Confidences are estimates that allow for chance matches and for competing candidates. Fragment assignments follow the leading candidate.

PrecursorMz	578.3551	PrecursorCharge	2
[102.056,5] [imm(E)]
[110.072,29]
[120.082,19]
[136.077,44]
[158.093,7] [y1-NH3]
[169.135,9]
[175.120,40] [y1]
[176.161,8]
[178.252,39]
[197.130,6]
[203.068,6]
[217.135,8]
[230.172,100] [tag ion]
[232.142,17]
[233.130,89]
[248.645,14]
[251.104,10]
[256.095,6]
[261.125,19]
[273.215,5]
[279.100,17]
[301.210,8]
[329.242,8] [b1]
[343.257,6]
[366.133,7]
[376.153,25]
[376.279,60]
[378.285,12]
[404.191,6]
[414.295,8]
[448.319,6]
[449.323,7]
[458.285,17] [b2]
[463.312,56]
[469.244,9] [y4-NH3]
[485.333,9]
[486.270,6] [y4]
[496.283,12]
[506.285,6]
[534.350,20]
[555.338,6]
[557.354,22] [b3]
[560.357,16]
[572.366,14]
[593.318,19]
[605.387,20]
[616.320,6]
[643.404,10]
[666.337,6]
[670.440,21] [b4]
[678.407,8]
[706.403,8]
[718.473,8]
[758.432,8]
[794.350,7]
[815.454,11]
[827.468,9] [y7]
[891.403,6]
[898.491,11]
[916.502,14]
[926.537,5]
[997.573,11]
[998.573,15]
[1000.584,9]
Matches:
- (tmt)-VEVLPVDR	tentative, 50%
Precursor neutral mass: 1154.696 Da

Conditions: Source organism: Desulfitobacterium hafniense DCB-2. Recorded for this sample: strain: DCB-2; material: cells; extract: OFF-Gel peptide fraction; fraction: 01. Proteins were digested with trypsin. Instrument used: Orbitrap Fusion Lumos. Fragmentation used: HCD.